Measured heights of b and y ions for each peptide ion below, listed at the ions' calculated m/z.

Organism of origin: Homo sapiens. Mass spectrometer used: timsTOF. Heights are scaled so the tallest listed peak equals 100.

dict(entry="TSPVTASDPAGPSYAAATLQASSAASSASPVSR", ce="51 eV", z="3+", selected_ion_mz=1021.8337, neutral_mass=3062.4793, peaks={385.208: (57, "b4"), 458.272: (90, "y4"), 486.256: (87, "b5"), 545.304: (66, "y5"), 557.293: (50, "b6"), 644.325: (75, "b7"), 703.373: (100, "y7"), 759.352: (76, "b8"), 790.405: (54, "y8"), 861.442: (10, "y9"), 927.442: (62, "b10"), 932.480: (57, "y10"), 1019.512: (59, "y11"), 1069.030: (41, "y23^2"), 1106.544: (77, "y12"), 1153.075: (33, "y25^2"), 1177.581: (53, "y13"), 1473.686: (26, "b16"), 1519.771: (19, "y16"), 1661.845: (75, "y18")})

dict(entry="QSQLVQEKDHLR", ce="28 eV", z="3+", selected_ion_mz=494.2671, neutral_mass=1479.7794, peaks={425.262: (80, "y3"), 463.246: (100, "y7^2"), 512.780: (70, "y8^2"), 540.289: (35, "y4"), 556.309: (59, "b5"), 569.322: (53, "y9^2"), 633.352: (40, "y10^2"), 653.841: (51, "b11^2"), 668.384: (57, "y5"), 676.868: (59, "y11^2"), 797.426: (88, "y6"), 925.485: (74, "y7"), 1024.553: (34, "y8"), 1137.637: (28, "y9")})

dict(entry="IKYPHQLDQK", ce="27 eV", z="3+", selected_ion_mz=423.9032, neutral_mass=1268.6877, peaks={275.171: (44, "y2"), 384.704: (51, "y6^2"), 390.198: (43, "y3"), 405.250: (54, "b3"), 433.230: (48, "y7^2"), 503.282: (61, "y4"), 514.762: (100, "y8^2"), 578.809: (53, "y9^2"), 631.341: (52, "y5"), 639.361: (37, "b5"), 768.400: (56, "y6"), 865.453: (39, "y7"), 1028.516: (27, "y8")})

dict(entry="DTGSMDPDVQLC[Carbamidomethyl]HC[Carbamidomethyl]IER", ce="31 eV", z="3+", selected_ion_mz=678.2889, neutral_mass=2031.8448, peaks={361.135: (62, "b4"), 558.258: (27, "y8^2"), 713.832: (100, "y11^2"), 714.335: (86, "y5"), 771.345: (34, "y12^2"), 836.866: (38, "y13^2"), 874.366: (23, "y6"), 908.892: (36, "y15^2"), 959.416: (69, "y16^2"), 987.450: (38, "y7"), 1115.508: (25, "y8")})

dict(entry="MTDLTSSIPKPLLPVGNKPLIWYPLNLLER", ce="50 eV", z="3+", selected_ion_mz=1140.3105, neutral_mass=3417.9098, peaks={562.254: (62, "b5"), 736.318: (99, "b7"), 849.402: (62, "b8"), 913.520: (47, "y15^2"), 947.029: (63, "b18^2"), 1203.652: (64, "y9"), 1237.238: (100, "y21^2")})

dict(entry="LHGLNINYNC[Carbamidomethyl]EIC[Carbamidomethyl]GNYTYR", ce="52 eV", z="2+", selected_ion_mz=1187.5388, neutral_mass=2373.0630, peaks={251.150: (100, "b2"), 308.172: (69, "b3"), 421.256: (79, "b4"), 535.299: (69, "b5"), 648.383: (31, "b6"), 762.426: (41, "b7"), 925.489: (43, "b8"), 933.388: (86, "y7"), 1039.532: (83, "b9"), 1046.472: (54, "y8"), 1328.605: (39, "b11")})

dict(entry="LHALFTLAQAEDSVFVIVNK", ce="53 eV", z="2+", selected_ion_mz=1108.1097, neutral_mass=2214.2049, peaks={261.156: (44, "y2"), 322.187: (100, "b3"), 360.224: (37, "y3"), 435.271: (46, "b4"), 473.308: (14, "y4"), 572.377: (31, "y5"), 582.340: (35, "b5"), 683.388: (36, "b6"), 796.472: (20, "b7"), 818.513: (27, "y7"), 867.509: (30, "b8"), 1066.604: (8, "b10"), 1220.652: (14, "y11"), 1348.711: (24, "y12"), 1419.748: (26, "y13")})

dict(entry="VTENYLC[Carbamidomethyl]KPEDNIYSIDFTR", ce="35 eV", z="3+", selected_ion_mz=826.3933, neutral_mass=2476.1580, peaks={423.235: (56, "y3"), 451.224: (47, "y7^2"), 507.766: (53, "y8^2"), 538.262: (14, "y4"), 607.272: (25, "b5"), 651.346: (29, "y5"), 675.306: (42, "b11^2"), 732.327: (36, "b12^2"), 738.378: (32, "y6"), 788.869: (31, "b13^2"), 879.412: (51, "y14^2"), 901.441: (100, "y7"), 935.954: (23, "y15^2"), 1008.482: (10, "b8"), 1017.485: (50, "y16^2"), 1074.507: (26, "y17^2"), 1105.535: (19, "b9"), 1128.568: (27, "y9"), 1139.028: (33, "y18^2")})

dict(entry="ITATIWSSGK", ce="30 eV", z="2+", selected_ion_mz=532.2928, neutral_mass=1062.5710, peaks={215.139: (45, "b2"), 291.166: (76, "y3"), 378.198: (100, "y4"), 387.224: (39, "b4"), 564.278: (62, "y5"), 677.362: (72, "y6"), 778.409: (99, "y7"), 849.446: (60, "y8"), 950.494: (73, "y9")})